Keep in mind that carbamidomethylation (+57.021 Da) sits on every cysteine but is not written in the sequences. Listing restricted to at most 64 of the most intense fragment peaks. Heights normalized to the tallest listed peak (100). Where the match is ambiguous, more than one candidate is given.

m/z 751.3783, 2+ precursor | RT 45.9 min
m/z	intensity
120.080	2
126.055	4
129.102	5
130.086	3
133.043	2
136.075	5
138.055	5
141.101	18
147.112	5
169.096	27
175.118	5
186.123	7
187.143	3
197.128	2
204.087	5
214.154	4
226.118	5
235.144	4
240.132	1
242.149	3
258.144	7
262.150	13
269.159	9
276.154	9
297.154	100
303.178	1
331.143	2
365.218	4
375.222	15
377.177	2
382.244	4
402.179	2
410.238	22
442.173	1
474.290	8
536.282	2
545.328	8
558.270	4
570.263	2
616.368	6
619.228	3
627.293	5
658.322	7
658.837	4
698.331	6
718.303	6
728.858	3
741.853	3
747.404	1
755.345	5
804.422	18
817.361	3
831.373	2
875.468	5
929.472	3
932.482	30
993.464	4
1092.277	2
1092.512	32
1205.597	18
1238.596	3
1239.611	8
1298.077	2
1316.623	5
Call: (+26.02)-AAQLCGAGMAAVVEK
Estimated probability: 0.90
Competing matches: nothing close
Precursor error: -0.5 ppm | Bond coverage: 13 of 14 | Species: Mus musculus | Stretches of unproven order: A1-A2
Assignments:
129.102 y1-H2O
130.086 y1-NH3
133.043 C(cam) immonium
141.101 a2
147.112 y1
169.096 b2
214.154 int QL-CO
242.149 int QL
258.144 y2-H2O
269.159 a3
276.154 y2
297.154 b3
331.143 int LCG
375.222 y3
382.244 a4
402.179 int QLC
410.238 b4
474.290 y4
545.328 y5
570.263 b5
616.368 y6
627.293 b6
658.322 y13-H2O²⁺
698.331 b7
747.404 y7
755.345 b8
804.422 y8
875.468 y9
932.482 y10
1092.512 y11
1205.597 y12
1316.623 y13-NH3

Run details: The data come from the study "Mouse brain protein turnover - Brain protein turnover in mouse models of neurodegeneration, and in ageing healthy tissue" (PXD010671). Biological source: Mus musculus. The study combines metabolic labelling of live mice with heavy lysine (K6) and proteomic profiling to measure protein turnover and abundance in brain and spinal cord. Mouse models of neurodegeneration (TgCRND8, App NL-F knockin, SOD1-G93A) at presymptomatic and symptomatic ages are compared with age-matched wild-type mice, and ageing wild-type mice are also compared. Mice fed 13C6-lysine diet for 6-8 days; tissue fractionated, proteins detergent-extracted, SDS-PAGE, 16 gel slices in-gel trypsin digested; nanoLC C18 120 min gradient, Q Exactive Plus DDA HCD; SILAM turnover and label-free quantification in MaxQuant. Conditions of this sample: medium: heavy lysine (13C6-lysine) diet. The digestion used trypsin. MS2 fragmentation method: HCD.